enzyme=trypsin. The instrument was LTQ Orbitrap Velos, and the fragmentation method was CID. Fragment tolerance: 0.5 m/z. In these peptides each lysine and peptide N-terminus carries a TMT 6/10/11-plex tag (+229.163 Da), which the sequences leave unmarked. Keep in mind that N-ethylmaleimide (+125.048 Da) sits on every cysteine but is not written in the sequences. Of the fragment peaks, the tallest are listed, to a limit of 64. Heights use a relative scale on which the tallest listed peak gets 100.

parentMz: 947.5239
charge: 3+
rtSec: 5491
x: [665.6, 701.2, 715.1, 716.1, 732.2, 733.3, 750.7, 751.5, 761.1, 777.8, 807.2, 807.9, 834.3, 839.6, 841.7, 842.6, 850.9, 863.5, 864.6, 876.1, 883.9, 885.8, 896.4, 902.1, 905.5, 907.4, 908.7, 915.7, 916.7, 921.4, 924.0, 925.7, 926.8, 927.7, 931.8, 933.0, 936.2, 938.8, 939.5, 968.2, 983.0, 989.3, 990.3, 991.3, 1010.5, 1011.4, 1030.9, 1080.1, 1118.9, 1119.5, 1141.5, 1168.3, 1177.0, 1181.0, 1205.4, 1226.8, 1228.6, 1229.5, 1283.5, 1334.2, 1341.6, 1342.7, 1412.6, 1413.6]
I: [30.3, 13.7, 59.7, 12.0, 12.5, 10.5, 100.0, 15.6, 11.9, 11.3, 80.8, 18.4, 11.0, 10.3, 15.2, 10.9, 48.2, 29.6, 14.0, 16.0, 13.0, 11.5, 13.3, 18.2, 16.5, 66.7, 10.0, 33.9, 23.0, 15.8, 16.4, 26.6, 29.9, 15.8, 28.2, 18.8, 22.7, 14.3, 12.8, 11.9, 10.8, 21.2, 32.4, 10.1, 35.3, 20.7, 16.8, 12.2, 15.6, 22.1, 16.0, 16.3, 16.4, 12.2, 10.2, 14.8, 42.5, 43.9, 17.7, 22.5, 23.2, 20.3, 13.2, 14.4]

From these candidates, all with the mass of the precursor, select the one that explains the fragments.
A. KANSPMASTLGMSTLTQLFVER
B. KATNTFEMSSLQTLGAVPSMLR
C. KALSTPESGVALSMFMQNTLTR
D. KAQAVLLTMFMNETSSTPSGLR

Answer: C (KALSTPESGVALSMFMQNTLTR).

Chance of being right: 0.99
Fragment matches:
- 665.6: b9++
- 715.1: b10++
- 750.7: b11++
- 807.2: b12++
- 850.9: b13++
- 863.5: y7
- 864.6: y7 13C
- 915.7: b14++
- 1010.5: y8
- 1011.4: y8 13C
- 1141.5: y9
- 1226.8: b19++
- 1228.6: y10
- 1283.5: b20++
- 1341.6: y11
- 1342.7: y11 13C
- 1412.6: y12
- 1413.6: y12 13C